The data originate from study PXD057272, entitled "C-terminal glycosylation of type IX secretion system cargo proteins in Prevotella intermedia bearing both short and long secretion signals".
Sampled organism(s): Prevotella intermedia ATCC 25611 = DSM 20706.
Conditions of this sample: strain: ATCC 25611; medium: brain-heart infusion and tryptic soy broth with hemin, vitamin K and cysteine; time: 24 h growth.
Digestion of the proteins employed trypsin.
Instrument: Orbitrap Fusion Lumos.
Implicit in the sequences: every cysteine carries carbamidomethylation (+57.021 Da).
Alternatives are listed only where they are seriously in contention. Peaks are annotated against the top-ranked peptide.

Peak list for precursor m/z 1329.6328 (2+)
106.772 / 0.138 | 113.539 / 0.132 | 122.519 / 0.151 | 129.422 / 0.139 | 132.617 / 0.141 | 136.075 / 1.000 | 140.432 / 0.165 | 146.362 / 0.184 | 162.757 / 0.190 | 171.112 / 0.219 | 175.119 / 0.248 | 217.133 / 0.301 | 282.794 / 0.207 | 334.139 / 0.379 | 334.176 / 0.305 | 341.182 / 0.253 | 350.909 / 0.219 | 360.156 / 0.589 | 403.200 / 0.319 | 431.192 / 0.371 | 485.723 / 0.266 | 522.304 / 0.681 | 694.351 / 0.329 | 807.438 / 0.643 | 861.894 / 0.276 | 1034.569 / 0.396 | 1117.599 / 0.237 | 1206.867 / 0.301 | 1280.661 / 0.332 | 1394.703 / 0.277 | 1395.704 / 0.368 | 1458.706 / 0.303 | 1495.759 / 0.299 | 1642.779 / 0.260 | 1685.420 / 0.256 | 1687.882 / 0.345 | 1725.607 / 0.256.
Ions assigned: y1 +R at 175.119, y4 +FIS at 522.304, y6 +GD at 694.351, y7 +L at 807.438, y9 +NI at 1034.569, y12 +NYM[Oxidation] at 1458.706, b2 +GI at 171.112, b3 +Y at 334.176, y10-CH4SO at 1117.599, y11-CH4SO at 1280.661, y12-CH4SO at 1394.703, y13-CH4SO at 1495.759, b4-H2O at 403.200, internal-FDA at 334.139, internal-PFD at 360.156, internal-PFDA at 431.192, Imm-Y at 136.075, y12-CH4SO isotope at 1395.704
Possible peptides:
* GIYSTPFDAFTNYM[Oxidation]NILGDFISR, probable
Modifications: oxidation on M14 | Elemental formula: C122H176N28O37S | Calculated mass: 2657.2472 Da | Mass error: +1.5 ppm | Matched intensity: 64% | Cleavages seen: 8 of 22 | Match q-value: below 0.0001